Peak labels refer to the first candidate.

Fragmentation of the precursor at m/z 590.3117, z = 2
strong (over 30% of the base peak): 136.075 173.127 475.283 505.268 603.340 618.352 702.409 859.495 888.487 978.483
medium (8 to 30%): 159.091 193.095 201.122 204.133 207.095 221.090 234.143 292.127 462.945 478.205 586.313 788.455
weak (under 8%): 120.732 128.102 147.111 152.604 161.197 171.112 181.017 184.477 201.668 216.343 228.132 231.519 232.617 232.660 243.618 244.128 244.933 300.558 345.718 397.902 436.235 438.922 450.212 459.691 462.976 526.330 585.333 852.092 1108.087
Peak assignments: {"y1": 147.111, "y2": 204.133, "y5": 475.283, "y6": 603.340, "y7": 702.409, "y8": 888.487, "b3": 292.127, "b4": 478.205, "y6-H2O": 585.333, "y6-NH3": 586.313, "y8-NH3 2+": 436.235, "a4": 450.212, "internal GI": 171.112, "internal GY-CO": 193.095, "internal GY": 221.090, "internal VQ": 228.132, "immonium Y": 136.075, "immonium W": 159.091}
Potential peptides:
  AGYWVQTGIGK (confident)
Mods: none
Molecular formula: C55H82N14O15
Theoretical neutral mass: 1178.6084 Da
Error: +0.4 ppm
Bonds covered: 6 of 10
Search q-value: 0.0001
Stretches of unproven order: A1-Y3, T7-I9

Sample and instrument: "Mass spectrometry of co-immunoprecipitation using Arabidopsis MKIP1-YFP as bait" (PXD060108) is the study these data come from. This one is from Arabidopsis thaliana. Recorded for this sample: strain: Col-0; extract: anti-YFP co-immunoprecipitate. Proteins were cut into peptides with trypsin. The instrument was Q Exactive. These are deconvoluted peaks, so an ion of higher charge, the precursor included, can appear at its 1+ m/z.